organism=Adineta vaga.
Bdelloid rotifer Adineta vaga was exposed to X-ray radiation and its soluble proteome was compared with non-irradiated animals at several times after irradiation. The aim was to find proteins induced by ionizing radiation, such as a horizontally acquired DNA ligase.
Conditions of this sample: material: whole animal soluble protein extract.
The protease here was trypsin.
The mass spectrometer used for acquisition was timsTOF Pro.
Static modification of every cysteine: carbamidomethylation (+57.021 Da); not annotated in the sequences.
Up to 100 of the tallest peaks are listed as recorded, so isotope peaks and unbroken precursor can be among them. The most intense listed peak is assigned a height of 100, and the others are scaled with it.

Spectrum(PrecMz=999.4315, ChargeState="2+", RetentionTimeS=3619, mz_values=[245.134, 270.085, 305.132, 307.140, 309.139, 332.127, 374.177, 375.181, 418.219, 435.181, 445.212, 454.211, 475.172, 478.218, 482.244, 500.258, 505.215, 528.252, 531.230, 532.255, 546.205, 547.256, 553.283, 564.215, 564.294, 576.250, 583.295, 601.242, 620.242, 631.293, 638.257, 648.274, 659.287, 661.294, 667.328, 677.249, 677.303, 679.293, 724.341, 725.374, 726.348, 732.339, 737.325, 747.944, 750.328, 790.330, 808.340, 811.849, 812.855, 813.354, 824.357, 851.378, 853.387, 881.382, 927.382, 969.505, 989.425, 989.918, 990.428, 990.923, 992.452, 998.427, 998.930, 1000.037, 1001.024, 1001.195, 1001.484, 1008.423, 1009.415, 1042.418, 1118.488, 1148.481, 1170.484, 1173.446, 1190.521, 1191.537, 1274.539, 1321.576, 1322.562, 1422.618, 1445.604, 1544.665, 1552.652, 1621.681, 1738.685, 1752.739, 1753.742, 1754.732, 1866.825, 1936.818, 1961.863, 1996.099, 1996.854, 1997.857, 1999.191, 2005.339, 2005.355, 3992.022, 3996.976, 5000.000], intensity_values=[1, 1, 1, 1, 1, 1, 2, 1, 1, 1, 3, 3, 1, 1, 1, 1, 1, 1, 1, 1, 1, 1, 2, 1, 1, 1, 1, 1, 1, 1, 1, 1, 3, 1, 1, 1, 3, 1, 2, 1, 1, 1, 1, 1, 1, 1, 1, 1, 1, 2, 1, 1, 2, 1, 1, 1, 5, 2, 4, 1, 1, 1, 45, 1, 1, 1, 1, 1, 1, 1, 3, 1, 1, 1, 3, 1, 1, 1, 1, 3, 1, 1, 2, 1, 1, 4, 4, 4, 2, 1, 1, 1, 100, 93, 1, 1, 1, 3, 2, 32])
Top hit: MLEAMTMAEHEGNVFCK (0.99)
Modified residues: only the fixed ones; Mass error: -1.5 ppm; Share of listed intensity explained: 34%; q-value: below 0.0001; Neutral mass: 1996.848 Da; Residues whose order the peaks leave open: A8-E9, C16-K17
Peaks accounted for:
b2: 245.134
y2: 307.140
b3: 374.177
b4: 445.212
y3: 454.211
y4: 553.283
b5: 576.250
b6-H2O: 659.287
y11²⁺: 661.294
y5: 667.328
b6: 677.303
y6: 724.341
b7-H2O: 790.330
b7: 808.340
y7: 853.387
b9: 1008.423
y10: 1190.521
b11: 1274.539
y11: 1321.576
y12: 1422.618
b13: 1445.604
b14: 1544.665
y16: 1866.825
precursor: 1997.857